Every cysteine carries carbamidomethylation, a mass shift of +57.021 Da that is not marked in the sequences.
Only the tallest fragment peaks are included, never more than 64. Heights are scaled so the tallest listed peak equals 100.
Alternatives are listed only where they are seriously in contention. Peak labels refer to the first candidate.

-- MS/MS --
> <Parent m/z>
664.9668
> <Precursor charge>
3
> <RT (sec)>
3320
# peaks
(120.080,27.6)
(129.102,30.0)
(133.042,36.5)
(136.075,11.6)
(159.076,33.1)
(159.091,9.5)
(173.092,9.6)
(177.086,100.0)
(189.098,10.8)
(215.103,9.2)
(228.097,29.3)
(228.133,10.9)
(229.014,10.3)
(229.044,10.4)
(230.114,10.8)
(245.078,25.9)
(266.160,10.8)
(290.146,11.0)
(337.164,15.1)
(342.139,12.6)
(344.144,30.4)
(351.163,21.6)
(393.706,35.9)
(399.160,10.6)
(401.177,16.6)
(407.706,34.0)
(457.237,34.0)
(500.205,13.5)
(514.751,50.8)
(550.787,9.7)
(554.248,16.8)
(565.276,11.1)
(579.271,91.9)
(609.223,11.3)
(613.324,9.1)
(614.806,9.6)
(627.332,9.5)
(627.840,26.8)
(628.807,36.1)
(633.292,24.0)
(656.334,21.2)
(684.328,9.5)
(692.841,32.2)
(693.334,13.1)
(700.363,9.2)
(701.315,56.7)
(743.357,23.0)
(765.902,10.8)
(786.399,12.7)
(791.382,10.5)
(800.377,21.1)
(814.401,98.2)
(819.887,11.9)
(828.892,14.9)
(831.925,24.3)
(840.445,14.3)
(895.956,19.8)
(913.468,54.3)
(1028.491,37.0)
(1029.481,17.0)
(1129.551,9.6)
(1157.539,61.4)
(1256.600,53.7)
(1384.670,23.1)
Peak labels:
177.086: y2
814.401: b7
579.271: b10^2
1157.539: b10
701.315: b6
913.468: b8
1256.600: b11
514.751: b9^2
1028.491: b9
133.042: imm(C(cam))
628.807: b11^2
407.706: b7^2
457.237: b8^2
159.076: y2-H2O
692.841: b12^2
344.144: internal VDE
120.080: imm(F)
245.078: internal DE
1384.670: b12
743.357: b13^2
351.163: b6^2
800.377: b15^2
554.248: b5
828.892: b16^2
819.887: b16-H2O^2
609.223: y7
228.133: internal VQ
230.114: internal QT
266.160: b2
791.382: b15-H2O^2
684.328: b12-NH3^2
215.103: internal VD
Top hit: KHGCAFLVDEVQTGGGCTG
Confidence: confident, 99%
Modifications: only the fixed ones
Formula: C82H129N25O29S2
Theoretical neutral mass: 1991.8829 Da
Intensity explained: 69%
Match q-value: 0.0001
Source protein: 4-aminobutyrate aminotransferase, mitochondrial (ABAT, P80404)
Neutral mass: 1991.879 Da
Order not fixed by the main ion series: K1-H2, G3-A5, T18-G19

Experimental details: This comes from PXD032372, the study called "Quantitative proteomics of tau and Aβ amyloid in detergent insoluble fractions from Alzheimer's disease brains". Derived from Homo sapiens. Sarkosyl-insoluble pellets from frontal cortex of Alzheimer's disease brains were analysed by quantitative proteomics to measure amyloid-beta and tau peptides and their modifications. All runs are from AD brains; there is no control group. Experimental condition: material: frontal cortex; clinical group: Alzheimer's disease. Peptides were produced with Lys-N as the protease. How were the spectra acquired? On Orbitrap Eclipse, using HCD.